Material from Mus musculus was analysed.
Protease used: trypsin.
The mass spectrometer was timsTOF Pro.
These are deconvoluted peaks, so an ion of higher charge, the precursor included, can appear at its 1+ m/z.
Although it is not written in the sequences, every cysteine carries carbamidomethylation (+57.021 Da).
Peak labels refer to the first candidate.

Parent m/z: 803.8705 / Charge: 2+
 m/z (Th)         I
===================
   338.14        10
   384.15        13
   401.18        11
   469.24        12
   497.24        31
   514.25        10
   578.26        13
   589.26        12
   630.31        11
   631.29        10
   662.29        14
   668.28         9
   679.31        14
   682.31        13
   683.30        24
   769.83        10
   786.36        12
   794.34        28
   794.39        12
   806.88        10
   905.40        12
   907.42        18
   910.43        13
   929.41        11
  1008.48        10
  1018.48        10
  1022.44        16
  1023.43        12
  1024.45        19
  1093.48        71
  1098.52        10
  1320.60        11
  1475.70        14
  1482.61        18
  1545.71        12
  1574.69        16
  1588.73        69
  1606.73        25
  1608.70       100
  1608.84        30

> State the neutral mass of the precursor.
1605.726 Da, i.e. (m/z − 1.00728) × 2.

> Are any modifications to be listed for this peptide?
No, there is none to report.

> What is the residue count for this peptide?
The peptide has 15 residues.

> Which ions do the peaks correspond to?
m/z 578.26: y5
m/z 679.31: y6
m/z 794.34: y7
m/z 907.42: y8
m/z 1022.44: y9
m/z 1093.48: y10
m/z 1320.60: y12
m/z 401.18: b4
m/z 514.25: b5
m/z 662.29: y6-NH3
m/z 384.15: b4-NH3
m/z 497.24: b5-NH3
m/z 682.31: b7-H2O
m/z 683.30: b7-NH3
m/z 910.43: b9-H2O
m/z 1606.73: prec

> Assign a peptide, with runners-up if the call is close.
QASNLADLDTGNMEK
Confidence in the match: 0.99
Competing matches: n/a

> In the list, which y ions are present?
y5, y6, y7, y8, y9, y10 and y12.

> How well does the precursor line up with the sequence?
The calculated m/z is 803.8725, so the error is -2.5 ppm.

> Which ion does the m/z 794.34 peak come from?
The peak at m/z 794.34 belongs to y7, i.e. the last 7 residues (DTGNMEK), charge 1+.

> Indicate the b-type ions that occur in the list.
b4 and b5.